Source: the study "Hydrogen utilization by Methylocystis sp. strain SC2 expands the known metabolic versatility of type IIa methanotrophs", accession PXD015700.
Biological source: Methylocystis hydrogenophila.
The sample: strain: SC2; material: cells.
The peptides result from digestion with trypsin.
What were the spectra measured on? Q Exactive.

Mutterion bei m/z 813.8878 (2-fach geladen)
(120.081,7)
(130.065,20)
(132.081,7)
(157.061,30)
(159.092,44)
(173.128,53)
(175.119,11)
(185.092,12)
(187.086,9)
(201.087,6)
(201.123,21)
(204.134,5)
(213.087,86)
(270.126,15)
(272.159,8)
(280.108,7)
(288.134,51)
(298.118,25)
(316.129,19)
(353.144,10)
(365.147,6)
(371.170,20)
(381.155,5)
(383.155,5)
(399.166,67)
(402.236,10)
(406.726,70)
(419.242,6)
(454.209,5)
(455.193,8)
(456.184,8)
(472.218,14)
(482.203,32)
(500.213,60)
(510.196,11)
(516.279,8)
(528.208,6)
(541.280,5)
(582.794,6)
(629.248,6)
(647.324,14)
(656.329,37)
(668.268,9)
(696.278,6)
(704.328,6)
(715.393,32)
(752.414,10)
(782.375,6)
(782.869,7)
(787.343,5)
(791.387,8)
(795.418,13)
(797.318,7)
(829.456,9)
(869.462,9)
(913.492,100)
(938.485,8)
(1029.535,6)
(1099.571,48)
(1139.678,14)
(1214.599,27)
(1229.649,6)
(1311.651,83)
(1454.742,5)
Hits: {"EWPDWTPPAQMLR": "very strong"}
Chemical formula: C75H107N19O20S; Monoisotopic mass: 1625.7660 Da; Error: -3.1 ppm; Share of listed intensity explained: 66%; Bond coverage: 8 of 12; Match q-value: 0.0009; Measured neutral mass: 1625.761 Da
Interpreted peaks:
175.119 → y1+
419.242 → y3+
715.393 → y6+
406.726 → y7++
913.492 → y8+
1099.571 → y9+
1214.599 → y10+
1311.651 → y11+
656.329 → y11++
316.129 → b2+
528.208 → b4+
795.418 → y7-NH3+
541.280 → y9-H2O++
647.324 → y11-H2O++
298.118 → b2-H2O+
510.196 → b4-H2O+
696.278 → b5-H2O+
797.318 → b6-H2O+
288.134 → a2+
500.213 → a4+
185.092 → internal PD-CO
213.087 → internal PD
399.166 → internal WPD
159.092 → imm W